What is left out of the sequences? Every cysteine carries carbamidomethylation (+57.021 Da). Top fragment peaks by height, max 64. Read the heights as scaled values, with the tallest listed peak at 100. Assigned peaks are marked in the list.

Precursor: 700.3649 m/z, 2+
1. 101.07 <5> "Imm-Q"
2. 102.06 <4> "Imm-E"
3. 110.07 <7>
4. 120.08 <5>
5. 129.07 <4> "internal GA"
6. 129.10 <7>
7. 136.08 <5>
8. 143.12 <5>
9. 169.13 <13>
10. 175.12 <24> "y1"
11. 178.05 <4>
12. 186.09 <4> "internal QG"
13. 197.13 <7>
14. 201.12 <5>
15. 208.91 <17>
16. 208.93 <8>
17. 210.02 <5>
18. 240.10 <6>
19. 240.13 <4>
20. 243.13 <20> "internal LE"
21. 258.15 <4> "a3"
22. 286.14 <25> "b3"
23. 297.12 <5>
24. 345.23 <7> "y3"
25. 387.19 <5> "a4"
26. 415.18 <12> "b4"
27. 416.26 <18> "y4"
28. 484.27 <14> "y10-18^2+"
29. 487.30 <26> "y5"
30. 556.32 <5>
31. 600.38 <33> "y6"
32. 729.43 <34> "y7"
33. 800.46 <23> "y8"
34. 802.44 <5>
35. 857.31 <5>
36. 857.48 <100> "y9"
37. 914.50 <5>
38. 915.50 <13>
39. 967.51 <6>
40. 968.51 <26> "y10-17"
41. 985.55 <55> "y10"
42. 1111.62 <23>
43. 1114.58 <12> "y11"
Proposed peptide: GDLEQGAELAAAVR [0.99]
PTMs: none
Elemental formula: C58H98N18O22
Theoretical neutral mass: 1398.7103 Da
Mass error: +3.5 ppm
Explained intensity: 74%
Cleavages seen: 10 of 13
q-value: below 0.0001
From protein: Beta-lactamase class B (RAM_34965, A0A9R0P360)
Protein positions: 40-53
Taxon: Amycolatopsis mediterranei

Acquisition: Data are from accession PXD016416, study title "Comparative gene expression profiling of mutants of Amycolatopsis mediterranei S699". The material is from Amycolatopsis mediterranei S699. Experimental condition: material: cells. Digestion was done with trypsin. Acquisition instrument: Q Exactive.